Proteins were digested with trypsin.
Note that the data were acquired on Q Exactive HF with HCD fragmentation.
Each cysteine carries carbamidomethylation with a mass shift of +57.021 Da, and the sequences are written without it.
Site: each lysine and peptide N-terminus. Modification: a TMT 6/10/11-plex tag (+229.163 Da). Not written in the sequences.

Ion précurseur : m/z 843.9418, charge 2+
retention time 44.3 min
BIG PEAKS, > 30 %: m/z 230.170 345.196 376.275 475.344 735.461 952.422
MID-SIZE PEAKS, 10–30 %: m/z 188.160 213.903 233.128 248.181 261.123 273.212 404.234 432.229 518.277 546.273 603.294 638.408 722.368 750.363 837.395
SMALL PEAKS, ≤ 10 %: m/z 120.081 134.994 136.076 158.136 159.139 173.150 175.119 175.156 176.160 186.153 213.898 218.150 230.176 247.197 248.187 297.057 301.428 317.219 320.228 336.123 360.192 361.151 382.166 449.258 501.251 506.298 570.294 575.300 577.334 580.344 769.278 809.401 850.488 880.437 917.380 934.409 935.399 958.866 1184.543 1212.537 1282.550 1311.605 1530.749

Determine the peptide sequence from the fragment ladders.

The precursor has m/z 843.9418 and charge 2+, which gives a neutral mass of 1685.869 Da.

The y ladder begins at 19.018 (water plus a proton) and is read from the C-terminus:
y1 376.275: +357.257 = K(+229.16)
y2 475.344: +99.069 = V
y3 638.408: +163.064 = Y
y4 735.461: +97.053 = P
y5 850.488: +115.027 = D
Step from the final y ion to the whole peptide (MH+): 836.39 = a gap that this step does not resolve

In the b series, reading runs from the N-terminus and begins at a proton (1.007):
b1 345.196: +344.189 = D with the terminal +229.16
b2 432.229: +87.033 = S
b3 546.273: +114.044 = N
b4 603.294: +57.021 = G
b5 750.363: +147.069 = F
b6 837.395: +87.032 = S
b7 952.422: +115.027 = D
b9 1212.537: +260.115 = a gap that may be L/I + M(+15.99), or P + Y (this step gives no order)
b10 1311.605: +99.068 = V
MH+ - H2O - last b ion: 357.26 = K(+229.16)

Sequence matched: DSNGFSDPYVK (theoretical mass 1685.867 Da).

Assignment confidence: very high
Fragment annotation:
376.275 y1
475.344 y2
638.408 y3
735.461 y4
850.488 y5
345.196 b1
432.229 b2
546.273 b3
603.294 b4
750.363 b5
837.395 b6
952.422 b7
1212.537 b9
1311.605 b10
934.409 b7-H2O
935.399 b7-NH3
404.234 a2
518.277 a3
575.300 a4
722.368 a5
809.401 a6
1184.543 a9
233.128 int. PY-CO
261.123 int. PY
360.192 int. PYV
120.081 imm F
136.076 imm Y
230.170 tag ion